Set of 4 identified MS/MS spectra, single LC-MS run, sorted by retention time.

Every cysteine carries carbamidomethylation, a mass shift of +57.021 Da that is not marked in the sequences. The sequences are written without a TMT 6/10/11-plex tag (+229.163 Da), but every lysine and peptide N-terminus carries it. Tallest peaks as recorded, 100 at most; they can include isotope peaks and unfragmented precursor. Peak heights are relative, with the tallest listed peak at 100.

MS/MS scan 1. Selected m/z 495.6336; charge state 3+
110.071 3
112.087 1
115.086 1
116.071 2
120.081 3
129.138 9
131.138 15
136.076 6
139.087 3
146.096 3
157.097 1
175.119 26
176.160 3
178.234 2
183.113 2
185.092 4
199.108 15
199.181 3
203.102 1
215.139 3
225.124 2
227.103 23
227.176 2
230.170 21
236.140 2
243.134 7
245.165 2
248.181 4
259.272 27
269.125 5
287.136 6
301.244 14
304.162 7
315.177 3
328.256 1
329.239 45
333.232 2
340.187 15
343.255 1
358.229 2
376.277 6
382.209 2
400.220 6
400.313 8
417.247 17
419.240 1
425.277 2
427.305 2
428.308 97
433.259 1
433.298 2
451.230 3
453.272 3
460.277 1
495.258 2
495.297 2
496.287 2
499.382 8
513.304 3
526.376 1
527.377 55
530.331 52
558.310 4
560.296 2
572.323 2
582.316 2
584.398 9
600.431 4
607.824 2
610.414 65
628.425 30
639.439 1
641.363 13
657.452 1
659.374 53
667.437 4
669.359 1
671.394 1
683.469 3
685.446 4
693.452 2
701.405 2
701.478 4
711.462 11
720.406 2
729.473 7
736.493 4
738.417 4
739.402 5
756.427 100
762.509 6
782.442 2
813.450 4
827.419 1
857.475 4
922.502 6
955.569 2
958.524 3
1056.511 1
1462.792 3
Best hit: VVVTTPELLER [very high]
Precursor mass error: -1.6 ppm
Share of listed intensity explained: 82%
Backbone bonds with an ion: 10 of 10
Source protein: Acetyl-coenzyme A synthetase (acsA, P39062)
Location: 149-159
Residues whose order the peaks leave open: none
Ion assignments: 112.087 = Imm-R-17, 129.138 = reporter ion, 131.138 = reporter ion, 175.119 = y1, 185.092 = internal-TT-18, 199.108 = internal-TP, 199.181 = internal-LL-28, 203.102 = internal-TT, 215.139 = internal-EL-28, 225.124 = internal-EL-18, 227.103 = internal-PE, 227.176 = internal-LL, 230.170 = cleaved tag, 243.134 = internal-EL, 287.136 = y2-17, 301.244 = a1, 304.162 = y2, 329.239 = b1, 340.187 = internal-PEL, 400.220 = y3-17, 400.313 = a2, 417.247 = y3, 428.308 = b2, 453.272 = internal-PELL, 499.382 = a3, 513.304 = y4-17, 527.377 = b3, 530.331 = y4, 582.316 = internal-PELLE, 600.431 = a4, 610.414 = b4-18, 628.425 = b4, 641.363 = y5-18, 659.374 = y5, 701.478 = a5, 711.462 = b5-18, 729.473 = b5, 738.417 = y6-18, 739.402 = y6-17, 756.427 = y6, 857.475 = y7, 955.569 = b7, 958.524 = y8

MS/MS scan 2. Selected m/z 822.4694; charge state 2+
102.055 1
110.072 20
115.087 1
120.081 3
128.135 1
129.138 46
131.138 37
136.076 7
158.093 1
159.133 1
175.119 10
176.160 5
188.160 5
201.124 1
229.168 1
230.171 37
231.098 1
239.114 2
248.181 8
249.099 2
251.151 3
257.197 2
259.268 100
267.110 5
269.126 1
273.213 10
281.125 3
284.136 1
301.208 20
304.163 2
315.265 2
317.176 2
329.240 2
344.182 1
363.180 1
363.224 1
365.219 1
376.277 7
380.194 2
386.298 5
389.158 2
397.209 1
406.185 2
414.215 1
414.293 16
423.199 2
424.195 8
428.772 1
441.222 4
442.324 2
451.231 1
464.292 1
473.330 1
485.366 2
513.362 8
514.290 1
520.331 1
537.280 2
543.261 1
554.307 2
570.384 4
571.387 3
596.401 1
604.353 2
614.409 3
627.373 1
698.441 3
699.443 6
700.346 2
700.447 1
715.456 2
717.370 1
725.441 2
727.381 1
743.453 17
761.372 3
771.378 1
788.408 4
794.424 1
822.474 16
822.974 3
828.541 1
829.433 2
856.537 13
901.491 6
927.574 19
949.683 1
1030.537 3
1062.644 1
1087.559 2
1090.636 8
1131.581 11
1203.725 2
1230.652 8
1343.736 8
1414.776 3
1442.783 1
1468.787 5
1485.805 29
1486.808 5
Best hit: ALVTELAYLHER [very high]
Precursor mass error: -0.2 ppm
Share of listed intensity explained: 63%
Backbone bonds with an ion: 11 of 11
Source protein: Adenylosuccinate synthetase (purA, P29726)
Location: 78-89
Residues whose order the peaks leave open: none
Ion assignments: 102.055 = Imm-E, 110.072 = Imm-H, 128.135 = reporter ion, 129.138 = reporter ion, 131.138 = reporter ion, 136.076 = Imm-Y, 158.093 = y1-17, 175.119 = y1, 201.124 = internal-VT, 230.171 = cleaved tag, 231.098 = internal-TE, 239.114 = internal-HE-28, 249.099 = internal-HE-18, 251.151 = internal-LH, 267.110 = internal-HE, 273.213 = a1, 301.208 = b1, 304.163 = y2, 344.182 = internal-TEL, 380.194 = internal-LHE, 386.298 = a2, 414.215 = internal-YLH, 414.293 = b2, 424.195 = y3-17, 441.222 = y3, 485.366 = a3, 513.362 = b3, 537.280 = y4-17, 543.261 = internal-YLHE, 554.307 = y4, 596.401 = b4-18, 614.409 = b4, 700.346 = y5-17, 715.456 = a5, 717.370 = y5, 725.441 = b5-18, 743.453 = b5, 771.378 = y6-17, 788.408 = y6, 822.474 = parent(2+), 822.974 = parent(2+) isotope, 828.541 = a6, 856.537 = b6, 901.491 = y7, 927.574 = b7, 1030.537 = y8, 1062.644 = a8, 1090.636 = b8, 1131.581 = y9, 1203.725 = b9, 1230.652 = y10, 1343.736 = y11

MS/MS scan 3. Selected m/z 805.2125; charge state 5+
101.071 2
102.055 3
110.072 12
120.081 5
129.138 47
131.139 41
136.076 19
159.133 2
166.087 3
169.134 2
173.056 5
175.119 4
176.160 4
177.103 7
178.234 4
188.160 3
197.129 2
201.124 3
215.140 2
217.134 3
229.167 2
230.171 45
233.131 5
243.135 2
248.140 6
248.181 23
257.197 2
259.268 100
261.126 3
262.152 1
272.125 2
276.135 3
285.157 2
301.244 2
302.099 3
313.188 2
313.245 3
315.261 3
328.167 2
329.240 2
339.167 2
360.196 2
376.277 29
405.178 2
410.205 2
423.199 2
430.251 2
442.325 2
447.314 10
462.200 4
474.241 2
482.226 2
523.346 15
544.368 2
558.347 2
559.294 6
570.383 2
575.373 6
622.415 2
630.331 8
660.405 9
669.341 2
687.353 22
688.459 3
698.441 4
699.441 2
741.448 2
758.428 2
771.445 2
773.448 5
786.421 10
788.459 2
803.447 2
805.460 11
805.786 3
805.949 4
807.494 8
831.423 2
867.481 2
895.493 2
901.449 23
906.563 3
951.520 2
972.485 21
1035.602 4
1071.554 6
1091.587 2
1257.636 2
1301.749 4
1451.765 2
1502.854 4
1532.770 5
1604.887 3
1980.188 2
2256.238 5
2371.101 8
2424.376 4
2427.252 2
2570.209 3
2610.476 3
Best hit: AEEAGVDAVM(ox)LVTPYYNKPSQEGM(ox)YQHFK [high]
Precursor mass error: +1.3 ppm
Share of listed intensity explained: 50%
Backbone bonds with an ion: 13 of 28
Source protein: 4-hydroxy-tetrahydrodipicolinate synthase (dapA, Q04796)
Location: 93-121
Residues whose order the peaks leave open: A1-E2, M10-M24
Ion assignments: 101.071 = Imm-Q, 102.055 = Imm-E, 110.072 = Imm-H, 120.081 = Imm-F, 129.138 = reporter ion, 131.139 = reporter ion, 136.076 = Imm-Y, 230.171 = cleaved tag, 272.125 = internal-GVD, 360.196 = internal-VM(ox)L, 376.277 = y1, 430.251 = b2, 523.346 = y2, 559.294 = b3, 630.331 = b4, 660.405 = y3, 669.341 = b5-18, 687.353 = b5, 758.428 = a6, 786.421 = b6, 788.459 = y4, 895.493 = internal-PYYNK, 901.449 = b7, 951.520 = y5, 972.485 = b8, 1071.554 = b9, 1091.587 = y7-64, 1532.770 = y11-64, 2427.252 = y16-64

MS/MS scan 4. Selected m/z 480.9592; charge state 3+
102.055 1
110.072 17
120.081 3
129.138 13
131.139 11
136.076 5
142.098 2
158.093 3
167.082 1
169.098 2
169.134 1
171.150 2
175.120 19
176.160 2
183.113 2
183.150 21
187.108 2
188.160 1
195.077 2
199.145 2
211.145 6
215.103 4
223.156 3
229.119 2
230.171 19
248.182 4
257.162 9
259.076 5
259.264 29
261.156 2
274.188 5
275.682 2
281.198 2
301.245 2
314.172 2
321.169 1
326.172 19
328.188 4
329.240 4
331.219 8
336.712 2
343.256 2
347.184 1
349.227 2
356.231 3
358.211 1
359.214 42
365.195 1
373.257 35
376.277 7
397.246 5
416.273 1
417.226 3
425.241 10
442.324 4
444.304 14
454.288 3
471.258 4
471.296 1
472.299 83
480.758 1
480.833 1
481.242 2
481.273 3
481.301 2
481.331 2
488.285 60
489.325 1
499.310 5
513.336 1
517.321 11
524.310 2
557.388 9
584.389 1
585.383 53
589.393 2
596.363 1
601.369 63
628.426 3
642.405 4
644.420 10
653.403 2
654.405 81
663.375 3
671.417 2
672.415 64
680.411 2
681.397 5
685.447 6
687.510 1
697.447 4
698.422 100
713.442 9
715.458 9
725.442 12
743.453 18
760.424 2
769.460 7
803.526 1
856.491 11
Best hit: ELLSAPLDVVR [very high]
Precursor mass error: +0.5 ppm
Share of listed intensity explained: 82%
Backbone bonds with an ion: 10 of 10
Source protein: Putative monooxygenase YcnE (ycnE, P94425)
Location: 80-90
Residues whose order the peaks leave open: none
Ion assignments: 102.055 = Imm-E, 129.138 = reporter ion, 131.139 = reporter ion, 158.093 = y1-17, 169.098 = internal-AP, 171.150 = internal-VV-28, 175.120 = y1, 183.150 = internal-PL-28, 187.108 = internal-DV-28, 199.145 = internal-VV, 211.145 = internal-PL, 215.103 = internal-DV, 229.119 = internal-LD, 230.171 = cleaved tag, 257.162 = y2-17, 274.188 = y2, 314.172 = internal-DVV, 326.172 = internal-PLD, 328.188 = internal-LDV, 331.219 = a1, 356.231 = y3-17, 359.214 = b1, 373.257 = y3, 425.241 = internal-PLDV, 444.304 = a2, 454.288 = b2-18, 471.258 = y4-17, 472.299 = b2, 488.285 = y4, 524.310 = internal-PLDVV, 557.388 = a3, 585.383 = b3, 601.369 = y5, 644.420 = a4, 654.405 = b4-18, 672.415 = b4, 680.411 = y6-18, 681.397 = y6-17, 698.422 = y6, 715.458 = a5, 725.442 = b5-18, 743.453 = b5, 769.460 = y7, 856.491 = y8

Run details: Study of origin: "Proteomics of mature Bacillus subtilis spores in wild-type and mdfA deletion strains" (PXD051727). Sampled organism(s): Bacillus subtilis PY79. Sample details: strain: PY79; material: mature spores; extract: high pH reversed-phase peptide fraction; fraction: 4. Digestion protease: trypsin. Acquisition instrument: Orbitrap Fusion.